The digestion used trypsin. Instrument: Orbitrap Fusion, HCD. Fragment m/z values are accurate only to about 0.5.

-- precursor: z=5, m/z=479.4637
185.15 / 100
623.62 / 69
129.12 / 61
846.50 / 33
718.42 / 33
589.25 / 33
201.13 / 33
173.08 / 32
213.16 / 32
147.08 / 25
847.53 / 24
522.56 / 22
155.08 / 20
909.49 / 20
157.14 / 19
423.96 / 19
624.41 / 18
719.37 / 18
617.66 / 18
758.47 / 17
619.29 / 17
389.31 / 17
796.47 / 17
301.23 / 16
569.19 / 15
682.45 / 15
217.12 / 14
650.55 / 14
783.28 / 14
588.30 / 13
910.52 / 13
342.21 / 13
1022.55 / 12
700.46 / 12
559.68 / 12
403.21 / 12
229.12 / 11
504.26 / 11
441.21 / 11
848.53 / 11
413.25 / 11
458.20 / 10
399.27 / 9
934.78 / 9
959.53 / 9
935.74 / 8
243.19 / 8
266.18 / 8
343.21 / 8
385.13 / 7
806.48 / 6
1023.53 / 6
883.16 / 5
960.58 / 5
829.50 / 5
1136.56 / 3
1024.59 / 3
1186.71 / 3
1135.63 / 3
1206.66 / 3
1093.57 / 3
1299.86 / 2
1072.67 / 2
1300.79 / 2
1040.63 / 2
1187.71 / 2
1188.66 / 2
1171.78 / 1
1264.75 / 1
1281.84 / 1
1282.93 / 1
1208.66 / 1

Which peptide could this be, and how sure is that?
LVEALCAEHQINLIKVDDNKK
Reliability: very strong

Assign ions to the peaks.
129.12 = y1-H2O, 147.08 = y1, 185.15 = a2, 213.16 = b2, 342.21 = b3, 389.31 = y3, 413.25 = b4, 423.96 = y7++, 504.26 = y4, 522.56 = y13+++, 589.25 = y15+++, 619.29 = y5, 623.62 = y16+++, 650.55 = y11++, 682.45 = b7-H2O, 700.46 = b7, 718.42 = y6, 719.37 = y6 iso1, 783.28 = y13++, 846.50 = y7, 883.16 = y15++, 934.78 = y16++, 959.53 = y8, 960.58 = y8 iso1, 1072.67 = y9, 1186.71 = y10, 1187.71 = y10 iso1, 1299.86 = y11, 1300.79 = y11 iso1

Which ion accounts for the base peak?
m/z 185.15 is assigned as a2, that is, the first 2 residues (LV), charge 1+, minus CO.